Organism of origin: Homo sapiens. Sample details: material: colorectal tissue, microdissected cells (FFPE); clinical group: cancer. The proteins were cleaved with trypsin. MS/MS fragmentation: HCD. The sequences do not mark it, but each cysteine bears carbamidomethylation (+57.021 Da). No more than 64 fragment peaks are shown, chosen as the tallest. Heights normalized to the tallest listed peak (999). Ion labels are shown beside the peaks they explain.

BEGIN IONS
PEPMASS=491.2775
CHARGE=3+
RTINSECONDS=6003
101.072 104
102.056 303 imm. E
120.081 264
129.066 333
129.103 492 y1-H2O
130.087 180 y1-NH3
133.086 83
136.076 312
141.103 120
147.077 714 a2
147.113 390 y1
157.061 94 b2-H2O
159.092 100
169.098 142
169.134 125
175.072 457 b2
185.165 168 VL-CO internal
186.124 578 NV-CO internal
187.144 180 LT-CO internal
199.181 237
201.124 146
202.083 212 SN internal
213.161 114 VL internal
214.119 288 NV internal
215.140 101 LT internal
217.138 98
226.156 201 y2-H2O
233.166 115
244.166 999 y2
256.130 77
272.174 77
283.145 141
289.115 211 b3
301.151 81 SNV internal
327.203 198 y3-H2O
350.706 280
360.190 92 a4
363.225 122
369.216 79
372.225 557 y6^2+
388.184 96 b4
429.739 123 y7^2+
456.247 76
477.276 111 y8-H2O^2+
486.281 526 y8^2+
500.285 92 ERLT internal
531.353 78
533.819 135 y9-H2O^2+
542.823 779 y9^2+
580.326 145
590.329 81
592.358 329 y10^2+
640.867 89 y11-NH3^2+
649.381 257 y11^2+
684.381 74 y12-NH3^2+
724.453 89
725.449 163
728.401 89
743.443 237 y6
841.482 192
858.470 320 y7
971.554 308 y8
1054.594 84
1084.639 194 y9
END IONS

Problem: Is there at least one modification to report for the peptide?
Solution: No, nothing to report.

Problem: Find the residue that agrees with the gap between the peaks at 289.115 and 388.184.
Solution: For a gap of 99.069, the match is valine (V), with residue mass 99.068.

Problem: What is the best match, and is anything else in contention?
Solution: SSNVLLDERLTPK
ID confidence: 0.99
Other contenders: n/a

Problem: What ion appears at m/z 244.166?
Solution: The peak at m/z 244.166 is assigned to y2, which represents the last 2 residues (PK), charge 1+.

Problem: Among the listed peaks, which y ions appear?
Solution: y1, y2, y6, y7, y8, y9, y10 and y11.